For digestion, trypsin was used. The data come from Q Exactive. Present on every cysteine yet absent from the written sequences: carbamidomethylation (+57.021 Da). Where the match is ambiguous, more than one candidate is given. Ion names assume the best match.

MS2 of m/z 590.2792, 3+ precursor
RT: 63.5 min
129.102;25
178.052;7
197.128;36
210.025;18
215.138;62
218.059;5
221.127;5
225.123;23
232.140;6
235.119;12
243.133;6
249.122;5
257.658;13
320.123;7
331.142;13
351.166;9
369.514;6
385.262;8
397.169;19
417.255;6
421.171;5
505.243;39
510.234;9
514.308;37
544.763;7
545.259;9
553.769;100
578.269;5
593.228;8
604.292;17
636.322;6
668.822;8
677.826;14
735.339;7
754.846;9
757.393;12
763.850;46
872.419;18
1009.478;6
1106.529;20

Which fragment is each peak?
215.138 -> a2 | 221.127 -> FT-CO internal | 225.123 -> b2-H2O | 232.140 -> y2 | 235.119 -> PH internal | 243.133 -> b2 | 249.122 -> FT internal | 257.658 -> y5 2+ | 320.123 -> GDF internal | 397.169 -> b4-H2O | 417.255 -> y4 | 421.171 -> GDFT internal | 505.243 -> y9 2+ | 514.308 -> y5 | 544.763 -> y10-H2O 2+ | 545.259 -> y10-NH3 2+ | 553.769 -> y10 2+ | 593.228 -> PHDNE internal | 604.292 -> y11 2+ | 668.822 -> y12-H2O 2+ | 677.826 -> y12 2+ | 735.339 -> y13 2+ | 754.846 -> y14-H2O 2+ | 757.393 -> y7 | 763.850 -> y14 2+ | 872.419 -> y8 | 1009.478 -> y9 | 1106.529 -> y10

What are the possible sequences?
ELGDFTPHDNEPGKGR
Posterior probability: 99%

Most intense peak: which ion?
Ion y10 2+ is the peak at m/z 553.769: the last 10 residues (PHDNEPGKGR), charge 2+.

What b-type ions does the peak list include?
b2.